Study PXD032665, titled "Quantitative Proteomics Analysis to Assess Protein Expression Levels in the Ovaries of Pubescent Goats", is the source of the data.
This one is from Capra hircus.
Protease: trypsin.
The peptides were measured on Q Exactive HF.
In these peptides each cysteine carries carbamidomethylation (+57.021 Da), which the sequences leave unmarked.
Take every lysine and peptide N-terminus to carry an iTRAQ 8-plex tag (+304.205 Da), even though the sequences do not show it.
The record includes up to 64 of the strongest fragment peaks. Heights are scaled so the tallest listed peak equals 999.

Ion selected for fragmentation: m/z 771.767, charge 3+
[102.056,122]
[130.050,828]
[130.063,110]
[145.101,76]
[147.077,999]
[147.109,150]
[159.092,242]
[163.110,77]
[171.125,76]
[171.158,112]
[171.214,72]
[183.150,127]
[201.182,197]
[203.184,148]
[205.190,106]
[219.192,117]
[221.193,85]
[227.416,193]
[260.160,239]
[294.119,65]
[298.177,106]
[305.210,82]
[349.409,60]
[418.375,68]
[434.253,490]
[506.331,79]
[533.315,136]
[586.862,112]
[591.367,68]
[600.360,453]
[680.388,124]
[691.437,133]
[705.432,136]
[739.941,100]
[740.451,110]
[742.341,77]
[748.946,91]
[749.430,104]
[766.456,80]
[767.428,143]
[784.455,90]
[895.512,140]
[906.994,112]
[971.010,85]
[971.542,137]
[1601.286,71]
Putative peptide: EVFSKPISWEELLQ [firm]
PTMs: only the fixed ones | Elemental formula: C94[13C]14H169N23[15N]2O30 | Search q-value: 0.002 | Precursor neutral mass: 2312.279 Da
Fragment assignments:
mz,ion
147.077,y1
130.050,y1-NH3
434.253,b1
600.360,b5 2+
159.092,W immonium
260.160,y2
767.428,b4
533.315,b2
705.432,b7 2+
680.388,b3
102.056,E immonium
740.451,b8-NH3 2+
739.941,b8-H2O 2+
748.946,b8 2+
971.010,b11 2+
305.210,tag ion
742.341,internal PISWEE
591.367,b5-H2O 2+